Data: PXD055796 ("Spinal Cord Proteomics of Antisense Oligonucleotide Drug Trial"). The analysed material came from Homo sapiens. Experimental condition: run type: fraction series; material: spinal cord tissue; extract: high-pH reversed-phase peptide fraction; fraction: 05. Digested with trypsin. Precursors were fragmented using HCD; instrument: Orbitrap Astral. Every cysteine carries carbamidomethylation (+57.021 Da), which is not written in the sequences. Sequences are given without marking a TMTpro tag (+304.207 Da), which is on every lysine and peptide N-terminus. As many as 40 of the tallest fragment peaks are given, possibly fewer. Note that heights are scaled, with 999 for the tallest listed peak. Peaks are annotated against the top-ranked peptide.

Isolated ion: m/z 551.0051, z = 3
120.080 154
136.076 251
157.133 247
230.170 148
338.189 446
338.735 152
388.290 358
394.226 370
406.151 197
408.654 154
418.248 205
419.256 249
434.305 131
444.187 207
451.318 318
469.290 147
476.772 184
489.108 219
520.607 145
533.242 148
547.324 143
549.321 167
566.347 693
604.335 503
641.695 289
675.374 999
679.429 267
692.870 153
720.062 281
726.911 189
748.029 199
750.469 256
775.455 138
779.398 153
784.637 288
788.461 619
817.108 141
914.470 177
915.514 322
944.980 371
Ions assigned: 419.26 = b1+; 451.32 = y1+; 549.32 = y2-NH3+; 566.35 = y2+; 604.34 = b3+; 675.37 = b4+; 679.43 = y3+; 750.47 = y4+; 788.46 = b5+
Peptide: NGQALLALDK
Match confidence: 99%
PTMs: only the fixed ones; Calculated mass: 1649.9962 Da; Precursor mass error: -1.6 ppm; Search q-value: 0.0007; Source protein: Actin-binding LIM protein 1 (ABLIM1, O14639); Neutral mass: 1649.993 Da; Order not shown by the fragments: G2-Q3